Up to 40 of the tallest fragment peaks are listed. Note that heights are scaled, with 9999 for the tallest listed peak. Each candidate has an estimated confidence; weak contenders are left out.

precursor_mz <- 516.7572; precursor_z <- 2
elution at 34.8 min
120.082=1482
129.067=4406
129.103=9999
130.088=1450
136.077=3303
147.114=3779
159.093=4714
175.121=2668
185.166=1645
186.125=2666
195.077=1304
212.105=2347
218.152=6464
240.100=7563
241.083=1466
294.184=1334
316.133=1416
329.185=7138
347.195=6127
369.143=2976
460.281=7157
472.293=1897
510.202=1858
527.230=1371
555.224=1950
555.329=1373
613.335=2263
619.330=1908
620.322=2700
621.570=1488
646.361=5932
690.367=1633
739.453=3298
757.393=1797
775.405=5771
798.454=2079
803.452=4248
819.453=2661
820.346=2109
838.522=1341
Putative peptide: EQEWIEAK - 0.99
Modifications: none
Molecular formula: C46H69N11O16
Calculated monoisotopic mass: 1031.4924 Da
Cleavages seen: 6 of 7
Order taken from the database: E1-Q2
Peak assignments: 129.103 [y1-18] | 240.100 [b2-18] | 460.281 [y4] | 329.185 [y3-18] | 218.152 [y2] | 347.195 [y3] | 646.361 [y5] | 775.405 [y6] | 159.093 [W immonium] | 147.114 [y1] | 369.143 [b3-18] | 555.224 [b4-18] | 757.393 [y6-18] | 241.083 [b2-17] | 130.088 [y1-17] | 316.133 [int(EW)]

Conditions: The sample material stems from Homo sapiens. Digestion of the proteins employed trypsin. Frag. method: HCD.